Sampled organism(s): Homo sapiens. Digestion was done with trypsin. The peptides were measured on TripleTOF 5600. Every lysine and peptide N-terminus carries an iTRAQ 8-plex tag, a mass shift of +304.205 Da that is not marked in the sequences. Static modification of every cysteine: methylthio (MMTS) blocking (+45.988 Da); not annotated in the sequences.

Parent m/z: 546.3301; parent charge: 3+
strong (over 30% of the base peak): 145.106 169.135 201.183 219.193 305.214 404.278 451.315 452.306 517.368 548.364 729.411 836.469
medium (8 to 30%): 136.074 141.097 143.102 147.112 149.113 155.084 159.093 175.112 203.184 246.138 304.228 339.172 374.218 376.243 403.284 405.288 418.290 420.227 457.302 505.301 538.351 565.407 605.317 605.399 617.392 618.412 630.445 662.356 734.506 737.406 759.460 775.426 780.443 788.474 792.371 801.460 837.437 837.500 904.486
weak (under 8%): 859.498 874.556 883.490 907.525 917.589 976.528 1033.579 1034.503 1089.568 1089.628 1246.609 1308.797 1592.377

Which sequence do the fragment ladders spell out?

Precursor (3+) at m/z 546.3301: neutral mass 1635.968 Da.

From a start of water plus a proton (19.018), the y ions read from the C-terminal end:
y1 451.315: +432.297 = K(+304.21)
y2 548.364: +97.049 = P
y3 605.399: +57.035 = G
Remainder from the last y ion to MH+: 1031.58 = a stretch of undetermined residues

b series | from N-terminus | start H+ (1.007):
b1 404.278: +403.271 = V with the terminal +304.21
b2 517.368: +113.090 = L/I
b3 630.445: +113.077 = L/I
b5 836.469: +206.024 = possibly C(+45.99) + G
b(n) 1089.628: +253.159 = possibly P + R
Between the last b ion and the whole peptide (MH+ - H2O): 529.34 = possibly K(+304.21) + P

The complement of y 605.399 lies 196.12 from b 836.469: possibly P + V

So far the sequence reads VLL[206.024][196.12]GPK, with masses in place of the unread parts. L stands for leucine or isoleucine, which have the same mass.

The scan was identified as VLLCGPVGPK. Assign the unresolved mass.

206.024: C(mmts)G, 206.018 by calculation
196.12: PV, 196.121 by calculation
Its calculated mass is 1635.967 Da, and the precursor gives 1635.968.

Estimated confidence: confident
Ions assigned: 404.28 [b1] | 451.32 [y1] | 517.37 [b2] | 548.36 [y2] | 305.21 [whole tag] | 836.47 [b5] | 605.40 [y3] | 630.45 [b3] | 1089.63 [b8]